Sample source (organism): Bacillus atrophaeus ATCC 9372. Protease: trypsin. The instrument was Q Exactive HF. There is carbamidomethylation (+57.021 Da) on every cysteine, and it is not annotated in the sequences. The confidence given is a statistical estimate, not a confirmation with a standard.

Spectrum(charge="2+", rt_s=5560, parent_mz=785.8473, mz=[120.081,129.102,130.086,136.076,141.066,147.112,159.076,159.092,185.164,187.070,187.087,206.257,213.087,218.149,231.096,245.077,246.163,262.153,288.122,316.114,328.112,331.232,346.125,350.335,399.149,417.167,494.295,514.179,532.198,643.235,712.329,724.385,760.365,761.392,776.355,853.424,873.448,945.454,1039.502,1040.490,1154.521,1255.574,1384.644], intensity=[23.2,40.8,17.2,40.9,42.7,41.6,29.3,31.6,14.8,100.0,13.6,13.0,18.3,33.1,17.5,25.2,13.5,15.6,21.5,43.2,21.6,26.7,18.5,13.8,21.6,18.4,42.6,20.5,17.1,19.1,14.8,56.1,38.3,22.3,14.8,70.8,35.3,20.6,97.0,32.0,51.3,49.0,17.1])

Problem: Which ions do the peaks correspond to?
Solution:
147.11 y1
218.15 y2
331.23 y3
494.30 y4
724.39 y6
853.42 y7
1039.50 y8
1154.52 y9
1255.57 y10
1384.64 y11
187.07 b2
316.11 b3
417.17 b4
129.10 y1-H2O
130.09 y1-NH3
399.15 b4-H2O
514.18 b5-H2O
159.08 a2
288.12 a3
213.09 internal ET-H2O
231.10 internal ET
245.08 internal DE
328.11 internal DET-H2O
346.13 internal DET
532.20 internal ETDW
136.08 immonium Y
159.09 immonium W

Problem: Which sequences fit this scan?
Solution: ADETDWETEYLAK - confident

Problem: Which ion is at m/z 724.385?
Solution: The peak at m/z 724.385 belongs to y6, i.e. the last 6 residues (TEYLAK), charge 1+.

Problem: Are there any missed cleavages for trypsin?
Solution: Count: 0.